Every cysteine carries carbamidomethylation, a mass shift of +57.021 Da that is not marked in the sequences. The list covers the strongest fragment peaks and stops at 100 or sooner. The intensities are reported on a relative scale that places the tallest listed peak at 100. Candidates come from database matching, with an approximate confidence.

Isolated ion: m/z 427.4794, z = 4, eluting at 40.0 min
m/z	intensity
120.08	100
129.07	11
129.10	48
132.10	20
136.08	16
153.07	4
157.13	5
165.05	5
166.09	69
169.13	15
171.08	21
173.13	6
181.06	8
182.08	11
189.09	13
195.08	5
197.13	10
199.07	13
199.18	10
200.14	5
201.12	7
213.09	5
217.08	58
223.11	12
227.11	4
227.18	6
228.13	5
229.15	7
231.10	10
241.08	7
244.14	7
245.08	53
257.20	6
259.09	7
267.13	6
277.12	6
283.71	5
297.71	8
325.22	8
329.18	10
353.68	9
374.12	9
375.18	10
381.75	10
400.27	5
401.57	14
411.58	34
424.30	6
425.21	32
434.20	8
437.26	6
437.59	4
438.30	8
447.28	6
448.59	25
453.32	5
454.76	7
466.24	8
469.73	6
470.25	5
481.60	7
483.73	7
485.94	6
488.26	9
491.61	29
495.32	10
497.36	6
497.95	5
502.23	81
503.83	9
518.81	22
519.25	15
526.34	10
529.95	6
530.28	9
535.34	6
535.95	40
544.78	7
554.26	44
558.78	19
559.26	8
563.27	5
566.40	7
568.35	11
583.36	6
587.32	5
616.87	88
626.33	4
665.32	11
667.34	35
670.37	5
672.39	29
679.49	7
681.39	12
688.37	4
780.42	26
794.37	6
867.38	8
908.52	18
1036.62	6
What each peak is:
- y1 +Y, 182.08
- y3 +SR, 425.21
- y4 +E, 554.26
- y5 +L, 667.34
- y6 +L, 780.42
- y7 +K, 908.52
- y7(2+), 454.76
- y8 +K, 1036.62
- y8(2+), 518.81
- y9(2+) +V, 568.35
- y10(2+) +P, 616.87
- y10(3+), 411.58
- y11(2+) +E, 681.39
- y13(3+) +DE, 535.95
- b2 +TD, 217.08
- y11-H2O(2+), 672.39
- b2-H2O, 199.07
- a2, 189.09
- int PVK, 325.22
- int DEE, 374.12
- int PVKK, 453.32
- int PVKKL, 566.40
- int PVKKLL, 679.49
- immonium Y, 136.08
Sequences that fit:
* TDEEPVKKLLESRY [confident]
Mods: none; Formula: C75H123N19O26; Theoretical neutral mass: 1705.8887 Da; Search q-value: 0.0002; Neutral mass: 1705.888 Da

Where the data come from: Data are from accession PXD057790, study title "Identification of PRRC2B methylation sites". organism=Homo sapiens. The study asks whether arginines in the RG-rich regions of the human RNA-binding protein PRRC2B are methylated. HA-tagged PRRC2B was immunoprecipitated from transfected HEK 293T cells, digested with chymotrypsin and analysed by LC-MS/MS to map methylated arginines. Recorded for this sample: strain: HEK 293T; extract: chymotrypsin digest. enzyme=chymotrypsin. Instrument: Q Exactive (fragmentation by HCD).